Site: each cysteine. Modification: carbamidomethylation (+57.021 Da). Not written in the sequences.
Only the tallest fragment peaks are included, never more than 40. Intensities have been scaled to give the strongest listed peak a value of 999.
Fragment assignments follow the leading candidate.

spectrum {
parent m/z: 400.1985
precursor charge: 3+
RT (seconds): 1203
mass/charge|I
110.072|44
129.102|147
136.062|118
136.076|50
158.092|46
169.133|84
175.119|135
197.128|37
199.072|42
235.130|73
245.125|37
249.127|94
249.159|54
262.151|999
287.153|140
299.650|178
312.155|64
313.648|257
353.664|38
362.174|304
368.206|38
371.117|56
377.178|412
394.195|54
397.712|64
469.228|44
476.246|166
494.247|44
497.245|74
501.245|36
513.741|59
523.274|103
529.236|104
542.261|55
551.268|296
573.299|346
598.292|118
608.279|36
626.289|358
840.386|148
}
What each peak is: 175.119 is y1, 262.151 is y2, 377.178 is y3, 476.246 is y4, 573.299 is y5, 287.153 is y5²⁺, 494.247 is y8²⁺, 551.268 is y9²⁺, 368.206 is b3, 497.245 is b4, 249.127 is b4²⁺, 626.289 is b5, 313.648 is b5²⁺, 362.174 is b6²⁺, 158.092 is y1-NH3, 245.125 is y2-NH3, 542.261 is y9-H2O²⁺, 608.279 is b5-H2O, 353.664 is b6-NH3²⁺, 598.292 is a5, 394.195 is precursor-H2O³⁺, 169.133 is PV-CO internal, 197.128 is PV internal, 312.155 is PVD internal, 529.236 is NREE internal
Putative IDs:
1. PNREEPVDSR - almost certain, 99%
Mods: none | Molecular formula: C48H79N17O19 | Calculated mass: 1197.5738 Da | Mass error: -0.1 ppm | Cleavages seen: 9 of 9 | Source protein: Methyl-CpG-binding protein 2 (MECP2, P51608) | Position in protein: 469-478 | Observed mass: 1197.574 Da | Residues whose order the peaks leave open: none

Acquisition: The sample under study is from Homo sapiens. Peptides were produced with trypsin as the protease. The technique used to fragment the peptides was HCD.